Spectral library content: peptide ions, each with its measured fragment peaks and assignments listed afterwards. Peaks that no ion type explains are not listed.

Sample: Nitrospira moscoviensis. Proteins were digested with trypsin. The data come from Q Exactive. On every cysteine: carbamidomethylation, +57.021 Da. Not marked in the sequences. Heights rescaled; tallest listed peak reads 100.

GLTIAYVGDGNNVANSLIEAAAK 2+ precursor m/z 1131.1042
171.113 32 <b2>
185.129 22 <internal IA>
187.144 32 <internal LT-CO>
197.128 30 <internal LT-H2O>
201.124 22 <y2-NH3>
215.139 24 <internal LT>
218.151 28 <y2>
235.108 24 <internal AY>
254.150 100 <b3-H2O>
272.160 82 <b3>
286.178 22 <internal TIA>
289.188 27 <y3>
343.199 25 <y4-NH3>
360.226 45 <y4>
367.234 47 <b4-H2O>
385.247 24 <b4>
438.274 35 <b5-H2O>
489.268 91 <y5>
601.338 29 <b6-H2O>
602.355 47 <y6>
802.472 29 <y8>
916.520 22 <y9>
987.561 56 <y10>
1543.776 72 <y16>
1642.824 30 <y17>
Probability: 0.90

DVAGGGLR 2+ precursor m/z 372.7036
72.082 45 <V immonium>
86.097 23 <L/I immonium>
88.040 4 <a1>
175.119 17 <y1>
187.108 100 <a2>
215.103 17 <b2>
328.198 5 <y3-NH3>
402.247 7 <y4>
459.268 16 <y5>
530.306 35 <y6>
Probability: 0.99